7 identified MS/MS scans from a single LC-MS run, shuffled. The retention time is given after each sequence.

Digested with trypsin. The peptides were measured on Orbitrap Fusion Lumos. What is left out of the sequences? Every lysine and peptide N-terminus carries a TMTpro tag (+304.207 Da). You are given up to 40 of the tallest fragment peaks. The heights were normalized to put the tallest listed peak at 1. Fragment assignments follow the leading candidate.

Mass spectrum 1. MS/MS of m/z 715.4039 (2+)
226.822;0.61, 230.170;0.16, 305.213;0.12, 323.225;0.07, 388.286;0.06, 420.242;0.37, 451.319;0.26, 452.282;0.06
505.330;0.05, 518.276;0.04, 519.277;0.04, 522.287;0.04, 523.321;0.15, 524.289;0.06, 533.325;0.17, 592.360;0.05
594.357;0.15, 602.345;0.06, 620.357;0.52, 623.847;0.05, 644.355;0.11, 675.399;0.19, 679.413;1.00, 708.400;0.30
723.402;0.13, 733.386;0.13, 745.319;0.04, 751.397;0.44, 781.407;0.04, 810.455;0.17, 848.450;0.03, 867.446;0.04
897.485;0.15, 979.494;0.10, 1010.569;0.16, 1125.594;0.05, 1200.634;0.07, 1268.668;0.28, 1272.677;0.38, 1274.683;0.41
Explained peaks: y(1) +K (451.319) | y(3) +PM (679.413) | y(4) +M (810.455) | y(5) +S (897.485) | y(6) +L (1010.569) | b(1) +D (420.242) | b(2) +L (533.325) | b(3) +S (620.357) | b(4) +M (751.397) | b(5) +P (848.450) | b(6) +M (979.494) | b(3)-H2O (602.345) | b(4)-H2O (733.386) | a(2) (505.330) | a(3) (592.360) | a(4) (723.402) | whole tag (305.213)
Peptide call: DLSMPMK - confident, 99%
RT: 64.7 min

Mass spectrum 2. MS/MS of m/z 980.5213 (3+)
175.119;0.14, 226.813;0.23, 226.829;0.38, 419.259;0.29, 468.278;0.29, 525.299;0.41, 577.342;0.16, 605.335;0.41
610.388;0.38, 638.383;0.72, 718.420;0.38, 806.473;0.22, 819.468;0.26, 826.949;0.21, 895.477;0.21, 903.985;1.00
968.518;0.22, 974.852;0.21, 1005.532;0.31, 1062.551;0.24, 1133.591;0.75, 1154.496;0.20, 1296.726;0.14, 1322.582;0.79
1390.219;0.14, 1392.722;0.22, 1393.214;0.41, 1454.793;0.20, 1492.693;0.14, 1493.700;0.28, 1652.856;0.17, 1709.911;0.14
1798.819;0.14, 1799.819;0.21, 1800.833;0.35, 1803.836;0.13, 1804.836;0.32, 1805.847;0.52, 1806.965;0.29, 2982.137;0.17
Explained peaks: y(1) +R (175.119) | y(9) (1296.726) | y(11) +GT (1454.793) | y(13)²⁺ +PT (826.949) | y(14) +G (1709.911) | y(15) +P (1806.965) | y(15)²⁺ (903.985) | b(1) +N (419.259) | b(2) +W (605.335) | b(3) +L (718.420) | b(4) +T (819.468) | b(6) +AD (1005.532) | b(7) +G (1062.551) | b(8) +A (1133.591) | y(15)-NH3²⁺ (895.477) | a(2) (577.342) | precursor-NH3³⁺ (974.852)
Peptide call: NWLTADGAPGPTGTGGFIAEKDR - confident, 99%
RT: 73.5 min

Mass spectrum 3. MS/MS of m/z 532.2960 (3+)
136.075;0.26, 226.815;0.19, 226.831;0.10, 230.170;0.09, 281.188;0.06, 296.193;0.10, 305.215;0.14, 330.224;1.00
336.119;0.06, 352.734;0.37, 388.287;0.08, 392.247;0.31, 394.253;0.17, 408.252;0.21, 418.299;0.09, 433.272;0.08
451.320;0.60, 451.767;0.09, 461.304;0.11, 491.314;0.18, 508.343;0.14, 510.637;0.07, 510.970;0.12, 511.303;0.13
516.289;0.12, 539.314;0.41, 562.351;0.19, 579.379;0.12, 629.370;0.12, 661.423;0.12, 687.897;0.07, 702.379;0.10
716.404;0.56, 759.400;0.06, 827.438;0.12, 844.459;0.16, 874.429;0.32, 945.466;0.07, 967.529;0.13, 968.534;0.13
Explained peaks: y(1) +K (451.320) | y(2) +Q (579.379) | b(1) +S (392.247) | b(2) +F (539.314) | b(3) +Y (702.379) | b(4) +G (759.400) | b(5) +D (874.429) | b(6) +A (945.466) | y(2)-NH3 (562.351) | internal YGD (336.119) | Y immonium (136.075) | whole tag (305.215)
Peptide call: SFYGDAAQK - confident, 99%
RT: 52.9 min

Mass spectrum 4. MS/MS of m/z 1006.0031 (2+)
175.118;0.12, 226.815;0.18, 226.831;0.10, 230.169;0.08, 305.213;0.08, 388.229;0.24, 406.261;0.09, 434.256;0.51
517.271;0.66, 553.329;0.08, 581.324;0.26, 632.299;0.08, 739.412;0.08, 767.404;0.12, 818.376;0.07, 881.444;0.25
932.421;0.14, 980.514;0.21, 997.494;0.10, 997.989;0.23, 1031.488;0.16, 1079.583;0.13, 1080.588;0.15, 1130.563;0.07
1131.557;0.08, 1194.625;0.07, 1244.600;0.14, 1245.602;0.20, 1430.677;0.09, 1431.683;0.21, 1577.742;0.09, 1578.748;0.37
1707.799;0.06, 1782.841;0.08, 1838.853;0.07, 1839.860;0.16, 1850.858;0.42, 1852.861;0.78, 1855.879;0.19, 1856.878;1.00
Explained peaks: y(1) +R (175.118) | y(4) +AAA (388.229) | y(5) +E (517.271) | y(6) +D (632.299) | y(7) +W (818.376) | y(8) +N (932.421) | y(9) +V (1031.488) | y(10) +V (1130.563) | y(11) +N (1244.600) | y(12) +W (1430.677) | y(13) +F (1577.742) | b(1) +E (434.256) | b(2) +F (581.324) | b(3) +W (767.404) | b(4) +N (881.444) | b(5) +V (980.514) | b(6) +V (1079.583) | a(1) (406.261) | a(2) (553.329) | a(3) (739.412) | precursor-NH3²⁺ (997.494) | whole tag (305.213) | b(6) M+1 (1080.588) | y(10) M+1 (1131.557) | y(11) M+1 (1245.602)
Peptide call: EFWNVVNWDEAAAR - confident, 99%
RT: 86.2 min

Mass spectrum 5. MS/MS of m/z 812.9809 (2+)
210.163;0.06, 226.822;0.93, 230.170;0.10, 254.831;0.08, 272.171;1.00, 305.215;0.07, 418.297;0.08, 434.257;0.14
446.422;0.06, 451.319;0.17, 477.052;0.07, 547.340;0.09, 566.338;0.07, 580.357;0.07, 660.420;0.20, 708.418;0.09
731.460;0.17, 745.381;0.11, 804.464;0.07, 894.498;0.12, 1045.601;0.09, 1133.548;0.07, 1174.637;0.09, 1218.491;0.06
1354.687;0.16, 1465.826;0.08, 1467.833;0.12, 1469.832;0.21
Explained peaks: y(1) +K (451.319) | y(2) +E (580.357) | y(3) +Q (708.418) | y(4) +W (894.498) | b(1) +E (434.257) | b(2) +L (547.340) | b(3) +L (660.420) | b(4) +A (731.460) | b(6) +WQ (1045.601) | b(7) +E (1174.637) | precursor-NH3²⁺ (804.464) | whole tag (305.215)
Peptide call: ELLAWQEK - confident, 99%
RT: 74.5 min

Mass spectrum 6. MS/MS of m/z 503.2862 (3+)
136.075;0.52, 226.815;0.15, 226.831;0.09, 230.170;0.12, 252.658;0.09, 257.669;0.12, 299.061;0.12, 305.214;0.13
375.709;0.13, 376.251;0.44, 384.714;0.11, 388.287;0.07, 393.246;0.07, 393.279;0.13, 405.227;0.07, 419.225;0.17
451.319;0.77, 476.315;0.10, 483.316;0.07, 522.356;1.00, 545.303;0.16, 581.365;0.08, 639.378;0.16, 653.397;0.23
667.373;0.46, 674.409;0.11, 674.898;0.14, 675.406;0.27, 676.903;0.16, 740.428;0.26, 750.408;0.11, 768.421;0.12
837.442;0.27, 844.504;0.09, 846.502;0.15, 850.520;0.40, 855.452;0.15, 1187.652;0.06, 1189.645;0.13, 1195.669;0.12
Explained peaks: y(1) +K (451.319) | y(2) +A (522.356) | y(3) +M (653.397) | y(4) +S (740.428) | b(1) +A (376.251) | b(3) +QY (667.373) | b(4) +T (768.421) | b(5) +S (855.452) | b(4)-H2O (750.408) | b(5)-H2O (837.442) | a(2) (476.315) | a(3) (639.378) | Y immonium (136.075) | whole tag (305.214)
Peptide call: AQYTSMAK - confident, 99%
RT: 48.9 min

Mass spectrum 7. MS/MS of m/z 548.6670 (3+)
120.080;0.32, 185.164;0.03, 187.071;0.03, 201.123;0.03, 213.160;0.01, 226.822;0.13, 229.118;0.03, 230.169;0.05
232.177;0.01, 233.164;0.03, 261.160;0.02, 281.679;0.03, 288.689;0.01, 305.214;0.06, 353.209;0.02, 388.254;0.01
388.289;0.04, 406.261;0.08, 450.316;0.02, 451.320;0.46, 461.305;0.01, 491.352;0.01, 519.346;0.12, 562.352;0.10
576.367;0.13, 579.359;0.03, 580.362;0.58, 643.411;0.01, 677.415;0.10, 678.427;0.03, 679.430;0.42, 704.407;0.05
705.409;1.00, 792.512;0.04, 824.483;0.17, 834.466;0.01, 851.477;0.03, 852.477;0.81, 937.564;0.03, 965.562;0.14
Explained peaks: y(1) +K (451.320) | y(2) +E (580.362) | y(3) +V (679.430) | y(4) +I (792.512) | b(1) +T (406.261) | b(2) +L (519.346) | b(3) +G (576.367) | b(4) +E (705.409) | b(5) +F (852.477) | b(6) +I (965.562) | y(2)-H2O (562.352) | y(2)-H2O²⁺ (281.679) | b(5)-H2O (834.466) | a(2) (491.352) | a(4) (677.415) | a(5) (824.483) | a(6) (937.564) | internal IV-CO (185.164) | internal GE (187.071) | internal VE-CO (201.123) | internal IV (213.160) | internal VE (229.118) | internal FI-CO (233.164) | internal FI (261.160) | F immonium (120.080) | whole tag (305.214)
Peptide call: TLGEFIVEK - confident, 99%
RT: 79.3 min